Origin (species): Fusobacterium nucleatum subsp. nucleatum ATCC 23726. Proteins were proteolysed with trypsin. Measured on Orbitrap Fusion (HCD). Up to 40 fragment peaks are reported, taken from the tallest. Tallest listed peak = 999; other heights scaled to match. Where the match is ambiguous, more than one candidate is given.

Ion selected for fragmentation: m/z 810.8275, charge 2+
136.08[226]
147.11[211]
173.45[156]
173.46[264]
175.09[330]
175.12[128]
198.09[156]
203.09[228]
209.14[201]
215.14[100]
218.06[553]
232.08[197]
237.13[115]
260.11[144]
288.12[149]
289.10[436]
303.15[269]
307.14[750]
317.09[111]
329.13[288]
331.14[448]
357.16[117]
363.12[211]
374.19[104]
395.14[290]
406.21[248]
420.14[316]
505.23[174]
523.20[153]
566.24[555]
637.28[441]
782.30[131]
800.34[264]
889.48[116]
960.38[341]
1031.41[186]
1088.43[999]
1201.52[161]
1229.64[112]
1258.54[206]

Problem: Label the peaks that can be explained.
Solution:
136.08	imm(Y)
147.11	y1
175.09	a2
203.09	b2
218.06	internal C[Carbamidomethyl]G
232.08	internal AC[Carbamidomethyl]
260.11	internal C[Carbamidomethyl]V
289.10	internal AC[Carbamidomethyl]G
307.14	y2
331.14	internal C[Carbamidomethyl]GI
363.12	b3
395.14	internal AC[Carbamidomethyl]Y
406.21	y3
420.14	b4
566.24	y4
637.28	y5
800.34	y6
960.38	y7
1031.41	y8
1088.43	y9
1201.52	y10
1258.54	y11

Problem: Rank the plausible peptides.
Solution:
1) MAC[Carbamidomethyl]GIGAC[Carbamidomethyl]YAC[Carbamidomethyl]VC[Carbamidomethyl]K (99%)

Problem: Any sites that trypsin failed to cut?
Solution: None were missed.